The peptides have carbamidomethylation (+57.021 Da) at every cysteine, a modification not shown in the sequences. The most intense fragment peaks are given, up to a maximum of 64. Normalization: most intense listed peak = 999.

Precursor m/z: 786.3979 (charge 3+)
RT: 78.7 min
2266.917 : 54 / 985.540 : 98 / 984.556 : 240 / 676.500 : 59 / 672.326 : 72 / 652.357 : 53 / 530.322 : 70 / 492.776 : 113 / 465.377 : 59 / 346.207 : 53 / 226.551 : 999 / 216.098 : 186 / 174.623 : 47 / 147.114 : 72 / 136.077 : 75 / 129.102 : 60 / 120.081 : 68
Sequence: SQIGM(ox)FSFTGLSTPQTQALAQK - tentative, 60%
Precursor neutral mass: 2356.172 Da
Peak identities:
2266.917 : 54 ? / 985.540 : 98 ? / 984.556 : 240 y9+ / 676.500 : 59 ? / 672.326 : 72 ? / 652.357 : 53 ? / 530.322 : 70 y5+ / 492.776 : 113 y9++ / 465.377 : 59 ? / 346.207 : 53 y3+ / 226.551 : 999 ? / 216.098 : 186 b2+ / 174.623 : 47 ? / 147.114 : 72 y1+ / 136.077 : 75 ? / 129.102 : 60 y1-H2O+ / 120.081 : 68 immonium F

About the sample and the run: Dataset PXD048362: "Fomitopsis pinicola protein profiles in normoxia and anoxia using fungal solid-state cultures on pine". Species: Fomitopsis pinicola. The protease here was trypsin. Acquisition was done on Orbitrap Exploris 480.